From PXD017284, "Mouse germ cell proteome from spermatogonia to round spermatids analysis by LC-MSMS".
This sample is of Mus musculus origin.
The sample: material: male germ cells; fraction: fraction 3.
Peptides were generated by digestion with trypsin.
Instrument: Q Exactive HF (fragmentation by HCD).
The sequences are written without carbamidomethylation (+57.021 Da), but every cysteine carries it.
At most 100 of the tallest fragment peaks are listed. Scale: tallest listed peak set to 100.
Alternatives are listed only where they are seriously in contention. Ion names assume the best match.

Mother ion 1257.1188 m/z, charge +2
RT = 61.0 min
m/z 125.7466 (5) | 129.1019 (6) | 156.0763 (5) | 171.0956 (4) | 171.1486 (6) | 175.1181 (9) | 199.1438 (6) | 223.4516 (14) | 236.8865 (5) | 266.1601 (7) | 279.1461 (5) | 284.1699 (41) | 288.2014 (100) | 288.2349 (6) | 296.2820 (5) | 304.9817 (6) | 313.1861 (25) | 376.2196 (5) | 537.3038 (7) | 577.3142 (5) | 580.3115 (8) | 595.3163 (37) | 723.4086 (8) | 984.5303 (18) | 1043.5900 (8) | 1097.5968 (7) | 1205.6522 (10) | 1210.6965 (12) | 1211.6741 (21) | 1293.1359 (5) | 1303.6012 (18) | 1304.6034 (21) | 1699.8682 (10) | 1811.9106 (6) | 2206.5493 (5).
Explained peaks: 284.17 y2 | 595.32 y5 | 313.19 b3 | 984.53 y9 | 1210.70 y11 | 1699.87 y16 | 723.41 y6 | 1097.60 y10 | 266.16 y2-H2O | 199.14 b2 | 171.15 a2 | 129.10 y1-H2O | 577.31 y5-H2O
Proposed peptides:
1) VVNMNQQSDTADLLGGFKPVDHK - 0.90
Modifications: none; Calculated mass: 2512.2380 Da; Error: -6.0 ppm; Share of listed intensity explained: 40%; Cleavages seen: 9 of 22; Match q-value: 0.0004; Protein match: Midasin (Mdn1, A2ANY6); Protein positions: 697-719; Observed mass: 2512.223 Da; Order not fixed by the main ion series: M4-Q7, S8-D12, G15-F17, P19-D21, H22-K23